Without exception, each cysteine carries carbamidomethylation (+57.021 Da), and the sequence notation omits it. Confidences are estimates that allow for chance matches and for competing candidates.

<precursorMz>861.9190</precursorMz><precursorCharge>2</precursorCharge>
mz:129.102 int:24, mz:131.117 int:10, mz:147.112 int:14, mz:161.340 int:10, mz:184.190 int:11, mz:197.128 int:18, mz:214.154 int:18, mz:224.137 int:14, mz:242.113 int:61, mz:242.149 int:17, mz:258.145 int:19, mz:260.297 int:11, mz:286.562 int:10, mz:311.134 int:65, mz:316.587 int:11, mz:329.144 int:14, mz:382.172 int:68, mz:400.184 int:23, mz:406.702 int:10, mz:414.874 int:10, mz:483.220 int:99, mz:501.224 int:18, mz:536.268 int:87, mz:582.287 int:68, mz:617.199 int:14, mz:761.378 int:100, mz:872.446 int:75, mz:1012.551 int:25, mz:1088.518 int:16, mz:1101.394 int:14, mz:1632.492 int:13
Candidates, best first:
- [Acetyl]-AQSATVFSQPQPYEK - 99%
PTMs: acetylation on the N-terminus | Calculated mass: 1721.8261 Da | Precursor error: -1.5 ppm | Matched intensity: 68% | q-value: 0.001 | Precursor neutral mass: 1721.823 Da | Residues whose order the peaks leave open: A1-Q2, V6-Q9, P10-Q11, P12-E14
Peak annotations: 129.102 y1-H2O | 147.112 y1 | 242.113 b2 | 258.145 y2-H2O | 311.134 b3-H2O | 329.144 b3 | 382.172 b4-H2O | 400.184 b4 | 483.220 b5-H2O | 501.224 b5 | 536.268 y4 | 582.287 b6-H2O | 761.378 y6

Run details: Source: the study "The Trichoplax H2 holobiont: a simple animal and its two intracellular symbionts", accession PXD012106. The sample was taken from Trichoplax sp. H2. Conditions of this sample: material: whole animals. For digestion, trypsin was used. Precursors were fragmented using HCD; instrument: Q Exactive.